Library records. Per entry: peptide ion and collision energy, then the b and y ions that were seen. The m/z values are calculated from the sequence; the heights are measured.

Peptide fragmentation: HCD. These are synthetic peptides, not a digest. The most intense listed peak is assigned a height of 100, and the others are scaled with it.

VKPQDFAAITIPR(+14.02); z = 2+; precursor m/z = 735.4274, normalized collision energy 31
Masse 189.135, Int. 2 = y1
Masse 228.171, Int. 5 = b2
Masse 286.187, Int. 7 = y2
Masse 399.271, Int. 3 = y3
Masse 500.319, Int. 11 = y4
Masse 568.309, Int. 1 = b5
Masse 573.319, Int. 2 = y10 2+
Masse 613.403, Int. 7 = y5
Masse 621.846, Int. 100 = y11 2+
Masse 684.440, Int. 17 = y6
Masse 685.893, Int. 15 = y12 2+
Masse 715.377, Int. 1 = b6
Masse 755.477, Int. 16 = y7
Masse 902.546, Int. 14 = y8
Masse 1017.573, Int. 29 = y9
Masse 1145.631, Int. 7 = y10
Masse 1242.684, Int. 34 = y11

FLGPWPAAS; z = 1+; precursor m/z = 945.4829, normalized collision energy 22
Masse 345.177, Int. 65 = y4
Masse 415.234, Int. 2 = b4
Masse 531.256, Int. 6 = y5
Masse 601.313, Int. 100 = b5
Masse 628.309, Int. 33 = y6
Masse 685.330, Int. 87 = y7
Masse 698.366, Int. 10 = b6
Masse 769.403, Int. 45 = b7
Masse 798.414, Int. 4 = y8
Masse 840.440, Int. 80 = b8

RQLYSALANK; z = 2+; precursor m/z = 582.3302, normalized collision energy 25
Masse 147.113, Int. 46 = y1
Masse 261.156, Int. 53 = y2
Masse 332.193, Int. 31 = y3
Masse 360.195, Int. 6 = b6 2+
Masse 398.251, Int. 11 = b3
Masse 416.737, Int. 10 = b7 2+
Masse 445.277, Int. 15 = y4
Masse 452.256, Int. 7 = b8 2+
Masse 561.314, Int. 12 = b4
Masse 603.346, Int. 6 = y6
Masse 648.346, Int. 7 = b5
Masse 719.383, Int. 50 = b6
Masse 766.409, Int. 4 = y7
Masse 832.468, Int. 75 = b7
Masse 903.505, Int. 100 = b8
Masse 1007.552, Int. 5 = y9
Masse 1017.548, Int. 38 = b9

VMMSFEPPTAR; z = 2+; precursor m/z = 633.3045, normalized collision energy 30
Masse 175.119, Int. 4 = y1
Masse 231.116, Int. 39 = b2
Masse 271.158, Int. 6 = y5 2+
Masse 362.157, Int. 3 = b3
Masse 409.214, Int. 2 = y7 2+
Masse 444.257, Int. 4 = y4
Masse 449.189, Int. 3 = b4
Masse 518.250, Int. 2 = y9 2+
Masse 541.309, Int. 100 = y5
Masse 670.352, Int. 25 = y6
Masse 817.420, Int. 25 = y7
Masse 904.452, Int. 48 = y8
Masse 1035.493, Int. 50 = y9
Masse 1166.533, Int. 3 = y10

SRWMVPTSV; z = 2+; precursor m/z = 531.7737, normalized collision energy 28
Masse 118.086, Int. 10 = y1
Masse 205.118, Int. 30 = y2
Masse 244.140, Int. 2 = b2
Masse 306.166, Int. 3 = y3
Masse 330.668, Int. 1 = b5 2+
Masse 379.194, Int. 5 = b6 2+
Masse 403.219, Int. 38 = y4
Masse 429.718, Int. 1 = b7 2+
Masse 430.220, Int. 1 = b3
Masse 473.234, Int. 2 = b8 2+
Masse 502.287, Int. 3 = y5
Masse 561.260, Int. 14 = b4
Masse 633.328, Int. 7 = y6
Masse 660.329, Int. 100 = b5
Masse 858.429, Int. 30 = b7
Masse 945.461, Int. 12 = b8

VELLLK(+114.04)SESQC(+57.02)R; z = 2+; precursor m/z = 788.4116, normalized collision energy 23
Masse 175.119, Int. 9 = y1
Masse 229.118, Int. 21 = b2
Masse 335.150, Int. 15 = y2
Masse 342.202, Int. 40 = b3
Masse 455.286, Int. 42 = b4
Masse 463.208, Int. 10 = y3
Masse 504.730, Int. 5 = y7 2+
Masse 550.240, Int. 30 = y4
Masse 561.272, Int. 12 = y8 2+
Masse 568.370, Int. 29 = b5
Masse 617.814, Int. 39 = y9 2+
Masse 674.356, Int. 68 = y10 2+
Masse 679.283, Int. 20 = y5
Masse 738.877, Int. 10 = y11 2+
Masse 766.315, Int. 100 = y6
Masse 810.508, Int. 51 = b6
Masse 897.540, Int. 9 = b7
Masse 1008.453, Int. 85 = y7
Masse 1026.583, Int. 14 = b8
Masse 1113.615, Int. 5 = b9
Masse 1121.537, Int. 62 = y8
Masse 1234.621, Int. 18 = y9
Masse 1347.705, Int. 7 = y10
Masse 1401.704, Int. 9 = b11

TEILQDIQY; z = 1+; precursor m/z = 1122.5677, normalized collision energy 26
Masse 231.098, Int. 19 = b2
Masse 310.140, Int. 10 = y2
Masse 344.182, Int. 51 = b3
Masse 423.224, Int. 3 = y3
Masse 457.266, Int. 34 = b4
Masse 538.251, Int. 2 = y4
Masse 585.324, Int. 21 = b5
Masse 666.309, Int. 15 = y5
Masse 700.351, Int. 100 = b6
Masse 779.393, Int. 9 = y6
Masse 813.435, Int. 46 = b7
Masse 892.477, Int. 3 = y7
Masse 941.494, Int. 15 = b8

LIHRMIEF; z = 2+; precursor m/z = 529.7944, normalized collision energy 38
Masse 166.086, Int. 39 = y1
Masse 227.175, Int. 6 = b2
Masse 260.671, Int. 17 = b4 2+
Masse 326.192, Int. 10 = b5 2+
Masse 364.234, Int. 7 = b3
Masse 416.710, Int. 21 = y6 2+
Masse 520.335, Int. 19 = b4
Masse 651.376, Int. 26 = b5
Masse 695.354, Int. 30 = y5
Masse 764.460, Int. 8 = b6
Masse 832.413, Int. 100 = y6
Masse 893.503, Int. 7 = b7
Masse 945.497, Int. 17 = y7

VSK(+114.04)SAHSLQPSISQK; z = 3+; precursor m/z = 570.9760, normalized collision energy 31
Masse 147.113, Int. 13 = y1
Masse 187.108, Int. 48 = b2
Masse 275.171, Int. 5 = y2
Masse 330.190, Int. 24 = y6 2+
Masse 362.203, Int. 19 = y3
Masse 362.690, Int. 4 = b6 2+
Masse 406.206, Int. 7 = b7 2+
Masse 429.246, Int. 7 = b3
Masse 462.749, Int. 5 = b8 2+
Masse 475.287, Int. 6 = y4
Masse 526.778, Int. 16 = b9 2+
Masse 562.320, Int. 13 = y5
Masse 562.807, Int. 7 = y10 2+
Masse 641.841, Int. 14 = y12 2+
Masse 659.372, Int. 100 = y6
Masse 724.374, Int. 6 = b6
Masse 762.910, Int. 35 = y13 2+
Masse 787.431, Int. 10 = y7
Masse 806.426, Int. 83 = y14 2+
Masse 811.406, Int. 6 = b7
Masse 900.515, Int. 7 = y8
Masse 924.490, Int. 11 = b8
Masse 987.547, Int. 10 = y9
Masse 1052.548, Int. 11 = b9